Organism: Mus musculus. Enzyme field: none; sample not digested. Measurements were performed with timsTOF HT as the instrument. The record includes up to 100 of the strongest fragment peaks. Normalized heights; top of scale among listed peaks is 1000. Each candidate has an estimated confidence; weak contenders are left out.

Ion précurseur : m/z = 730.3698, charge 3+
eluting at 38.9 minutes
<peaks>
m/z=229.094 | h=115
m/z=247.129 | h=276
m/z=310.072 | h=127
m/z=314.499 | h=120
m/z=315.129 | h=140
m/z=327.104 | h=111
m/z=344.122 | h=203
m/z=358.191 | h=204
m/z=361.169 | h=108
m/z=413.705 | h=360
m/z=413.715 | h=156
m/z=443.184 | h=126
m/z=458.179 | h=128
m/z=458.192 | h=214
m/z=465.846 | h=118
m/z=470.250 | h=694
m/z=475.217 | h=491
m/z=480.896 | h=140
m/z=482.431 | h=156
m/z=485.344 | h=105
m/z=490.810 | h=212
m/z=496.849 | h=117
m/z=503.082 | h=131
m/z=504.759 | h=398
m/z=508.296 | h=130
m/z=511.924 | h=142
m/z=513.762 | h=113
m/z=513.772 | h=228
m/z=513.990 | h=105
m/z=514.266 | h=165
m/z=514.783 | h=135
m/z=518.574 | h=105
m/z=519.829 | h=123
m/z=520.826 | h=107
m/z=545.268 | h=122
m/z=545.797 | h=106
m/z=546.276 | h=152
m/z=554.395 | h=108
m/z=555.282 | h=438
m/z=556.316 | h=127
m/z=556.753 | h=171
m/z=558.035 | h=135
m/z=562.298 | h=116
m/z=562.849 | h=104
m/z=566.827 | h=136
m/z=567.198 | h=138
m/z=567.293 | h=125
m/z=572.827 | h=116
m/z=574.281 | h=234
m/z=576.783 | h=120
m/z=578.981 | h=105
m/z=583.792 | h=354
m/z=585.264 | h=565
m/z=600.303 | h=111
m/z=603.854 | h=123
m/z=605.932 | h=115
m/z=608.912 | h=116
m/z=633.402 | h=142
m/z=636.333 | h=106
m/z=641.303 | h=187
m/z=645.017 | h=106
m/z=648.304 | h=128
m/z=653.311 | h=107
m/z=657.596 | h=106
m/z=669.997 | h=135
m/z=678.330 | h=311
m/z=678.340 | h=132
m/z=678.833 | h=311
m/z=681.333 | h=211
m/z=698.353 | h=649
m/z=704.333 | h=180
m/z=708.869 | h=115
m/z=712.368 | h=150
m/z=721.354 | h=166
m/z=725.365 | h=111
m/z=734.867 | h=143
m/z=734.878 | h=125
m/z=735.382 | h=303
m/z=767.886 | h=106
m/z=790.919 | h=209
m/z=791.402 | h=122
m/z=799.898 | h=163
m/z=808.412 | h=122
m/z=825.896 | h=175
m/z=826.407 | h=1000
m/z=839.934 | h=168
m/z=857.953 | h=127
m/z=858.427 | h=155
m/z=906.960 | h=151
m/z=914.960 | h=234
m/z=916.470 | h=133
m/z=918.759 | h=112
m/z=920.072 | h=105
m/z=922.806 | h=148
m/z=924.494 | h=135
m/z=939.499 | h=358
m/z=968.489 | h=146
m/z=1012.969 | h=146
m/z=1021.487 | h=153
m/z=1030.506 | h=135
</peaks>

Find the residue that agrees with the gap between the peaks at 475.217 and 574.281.
The residue mass of valine (V) is 99.068, which matches the gap of 99.064.

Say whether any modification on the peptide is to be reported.
None.

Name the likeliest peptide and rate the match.
RPDSELQLSTGNGLFVNNDL, 99%

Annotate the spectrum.
| m/z | ion |
|---|---|
| 229.09 | int. NN |
| 247.13 | y2 |
| 344.12 | int. NND |
| 361.17 | y3 |
| 413.71 | b7²⁺ |
| 458.19 | y4-NH3 |
| 470.25 | b8²⁺ |
| 475.22 | y4 |
| 504.76 | b9-H2O²⁺ |
| 513.76 | b9²⁺ |
| 555.28 | b10-H2O²⁺ |
| 574.28 | y5 |
| 583.79 | b11-H2O²⁺ |
| 585.26 | b5 |
| 641.30 | b12-NH3²⁺ |
| 678.33 | b13²⁺ |
| 678.83 | b13²⁺ isotope |
| 681.33 | b6-NH3 |
| 698.35 | b6 |
| 704.33 | y6-NH3 |
| 721.35 | y6 |
| 734.88 | b14²⁺ |
| 799.90 | b15-NH3²⁺ |
| 808.41 | b15²⁺ |
| 826.41 | b7 |
| 857.95 | b16²⁺ |
| 914.96 | b17²⁺ |
| 939.50 | b8 |